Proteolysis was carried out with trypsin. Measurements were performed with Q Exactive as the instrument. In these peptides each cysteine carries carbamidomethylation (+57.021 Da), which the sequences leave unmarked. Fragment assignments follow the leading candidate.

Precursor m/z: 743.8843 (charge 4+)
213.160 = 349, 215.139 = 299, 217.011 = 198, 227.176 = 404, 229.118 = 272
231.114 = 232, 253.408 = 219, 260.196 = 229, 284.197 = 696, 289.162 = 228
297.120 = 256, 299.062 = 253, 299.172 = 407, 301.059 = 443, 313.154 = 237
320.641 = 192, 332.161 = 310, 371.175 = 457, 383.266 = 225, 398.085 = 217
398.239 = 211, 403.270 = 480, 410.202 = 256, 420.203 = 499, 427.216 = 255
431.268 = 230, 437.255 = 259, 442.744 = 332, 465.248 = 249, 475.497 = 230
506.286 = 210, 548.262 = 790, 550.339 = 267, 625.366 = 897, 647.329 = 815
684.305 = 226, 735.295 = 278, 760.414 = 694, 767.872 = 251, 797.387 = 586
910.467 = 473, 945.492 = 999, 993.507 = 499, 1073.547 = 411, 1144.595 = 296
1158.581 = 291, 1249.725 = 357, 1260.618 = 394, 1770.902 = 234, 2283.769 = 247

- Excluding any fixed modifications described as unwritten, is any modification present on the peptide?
  No, none to report.

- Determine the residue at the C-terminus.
  Arginine, symbol R.

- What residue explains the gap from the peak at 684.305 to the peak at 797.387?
  Gap: 113.082 | Match: leucine or isoleucine (L/I) | Residue mass: 113.084

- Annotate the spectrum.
  289.162 y2, 420.203 y3, 548.262 y4, 647.329 y5, 760.414 y6, 945.492 y8, 1073.547 y9, 1144.595 y10, 371.175 b3, 684.305 b6, 797.387 b7, 910.467 b8, 1158.581 b10, 993.507 b9-H2O, 299.172 int GQL, 398.239 int GQLV, 427.216 int LPSE

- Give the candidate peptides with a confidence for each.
  CPLPSELLTFTELVLDAQGQLVQMNR (very strong, 99%)

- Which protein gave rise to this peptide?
  acetyl-CoA carboxylase (acaca, A0A8C4HG19), residues 1707 to 1732.

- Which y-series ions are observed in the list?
  y2, y3, y4, y5, y6, y8, y9 and y10.

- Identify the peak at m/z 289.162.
  The peak at m/z 289.162 is y2: the last 2 residues (NR), charge 1+.

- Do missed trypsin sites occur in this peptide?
  No.